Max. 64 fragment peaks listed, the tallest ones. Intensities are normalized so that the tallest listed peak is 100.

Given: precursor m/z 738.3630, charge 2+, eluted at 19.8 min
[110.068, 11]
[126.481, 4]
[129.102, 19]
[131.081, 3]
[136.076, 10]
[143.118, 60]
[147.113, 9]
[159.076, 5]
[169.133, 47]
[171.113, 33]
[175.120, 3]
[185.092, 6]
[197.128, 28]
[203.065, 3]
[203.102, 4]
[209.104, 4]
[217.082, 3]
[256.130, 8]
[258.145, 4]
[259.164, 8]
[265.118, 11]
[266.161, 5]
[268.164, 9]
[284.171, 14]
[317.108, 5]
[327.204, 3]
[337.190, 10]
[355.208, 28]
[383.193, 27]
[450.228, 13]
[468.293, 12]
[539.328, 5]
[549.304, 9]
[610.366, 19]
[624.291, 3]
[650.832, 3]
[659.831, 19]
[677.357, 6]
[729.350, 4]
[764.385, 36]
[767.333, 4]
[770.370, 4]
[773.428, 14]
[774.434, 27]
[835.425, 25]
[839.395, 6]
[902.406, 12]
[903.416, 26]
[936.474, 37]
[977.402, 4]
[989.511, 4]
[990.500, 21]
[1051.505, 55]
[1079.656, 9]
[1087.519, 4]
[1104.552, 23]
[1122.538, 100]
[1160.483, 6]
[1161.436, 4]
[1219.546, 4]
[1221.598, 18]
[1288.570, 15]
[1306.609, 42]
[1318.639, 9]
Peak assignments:
* 129.102 = y1-H2O
* 136.076 = immonium Y
* 143.118 = a2
* 147.113 = y1
* 171.113 = b2
* 258.145 = b3
* 266.161 = y2-H2O
* 284.171 = y2
* 317.108 = int(SDN)
* 327.204 = int(AAIA)
* 355.208 = y3
* 468.293 = y4
* 539.328 = y5
* 610.366 = y6
* 729.350 = precursor-H2O++
* 773.428 = y7
* 989.511 = y9
* 1288.570 = y12-NH3
Sequence: AVSDNSEYAAIAHK [0.99]
Modified residues: none | Molecular formula: C63H98N18O23 | Calculated mass: 1474.7052 Da | Intensity explained: 27% | Bond coverage: 10 of 13 | From protein: GMP synthase [glutamine-hydrolyzing] (SMACR_09163, A0A8S8ZY63) | Taxon: Sordaria macrospora | Neutral mass: 1474.711 Da | Residues the ladder does not order: A1-V2, D4-N5, S6-E7

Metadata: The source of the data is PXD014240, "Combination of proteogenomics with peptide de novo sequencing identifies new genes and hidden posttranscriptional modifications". The sample material stems from Sordaria macrospora. Sample details: strain: R19027 (wild type); genotype: wild type; genome: PRJNA391581; material: mycelium; time: 7 days; medium: BMM liquid medium; method: trypsin digestion, pH 8. The digestion used trypsin.